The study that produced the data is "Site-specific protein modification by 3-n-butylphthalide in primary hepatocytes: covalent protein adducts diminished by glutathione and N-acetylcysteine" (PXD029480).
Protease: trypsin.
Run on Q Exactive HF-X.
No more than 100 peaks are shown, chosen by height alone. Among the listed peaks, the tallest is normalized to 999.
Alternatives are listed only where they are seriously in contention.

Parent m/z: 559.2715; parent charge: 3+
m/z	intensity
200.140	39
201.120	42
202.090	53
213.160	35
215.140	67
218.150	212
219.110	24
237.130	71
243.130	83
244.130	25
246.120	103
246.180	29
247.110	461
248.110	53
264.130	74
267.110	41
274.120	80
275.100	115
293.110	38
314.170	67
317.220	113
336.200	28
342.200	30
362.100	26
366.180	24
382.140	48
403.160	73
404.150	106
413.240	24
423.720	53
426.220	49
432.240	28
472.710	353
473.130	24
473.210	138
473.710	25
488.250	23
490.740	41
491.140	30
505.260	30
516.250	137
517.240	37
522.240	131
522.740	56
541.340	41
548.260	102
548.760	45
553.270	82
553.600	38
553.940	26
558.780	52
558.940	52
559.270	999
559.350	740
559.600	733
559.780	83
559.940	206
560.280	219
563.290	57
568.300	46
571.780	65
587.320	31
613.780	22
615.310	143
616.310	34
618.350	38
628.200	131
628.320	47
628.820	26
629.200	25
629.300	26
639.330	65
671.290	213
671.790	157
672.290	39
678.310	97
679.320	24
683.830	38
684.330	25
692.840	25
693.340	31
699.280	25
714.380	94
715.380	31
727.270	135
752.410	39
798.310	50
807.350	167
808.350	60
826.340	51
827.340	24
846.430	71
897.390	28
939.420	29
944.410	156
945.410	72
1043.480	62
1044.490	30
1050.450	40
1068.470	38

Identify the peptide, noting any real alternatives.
{"QYELVVHEDMDVAK": "very high, 99%"}

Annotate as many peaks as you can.
y2-H2O (200.140) | y2-NH3 (201.120) | int LV (213.160) | y2 (218.150) | a2 (264.130) | int HE (267.110) | b2-H2O (274.120) | b2-NH3 (275.100) | int YE (293.110) | y3 (317.220) | int VVH (336.200) | int ELV (342.200) | int DMD (362.100) | b3-H2O (403.160) | b3-NH3 (404.150) | b7-H2O++ (426.220) | y4 (432.240) | y8++ (472.710) | y8++ 13C (473.210) | y8++ 13C2 (473.710) | b8-H2O++ (490.740) | int EDMD (491.140) | b4-H2O (516.250) | y9++ (522.240) | y9++ 13C (522.740) | b9-H2O++ (548.260) | b9-H2O++ 13C (548.760) | parent-H2O+++ (553.270) | parent-H2O+++ 13C (553.600) | parent+++ (559.270) | parent+++ 13C (559.600) | y5 (563.290) | y10++ (571.780) | b10-H2O++ (613.780) | b5-H2O (615.310) | b5-H2O 13C (616.310) | y11++ (628.320) | y11++ 13C (628.820) | b11-H2O++ (671.290) | b11-H2O++ 13C (671.790) | b11-H2O++ 13C2 (672.290) | y6 (678.310) | y12-H2O++ (683.830) | y12-H2O++ 13C (684.330) | y12++ (692.840) | y12++ 13C (693.340) | b6-H2O (714.380) | b6-H2O 13C (715.380) | y7 (807.350) | y7 13C (808.350) | y8 (944.410) | y8 13C (945.410) | y9 (1043.480) | y9 13C (1044.490)

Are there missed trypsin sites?
Missed cleavages: none.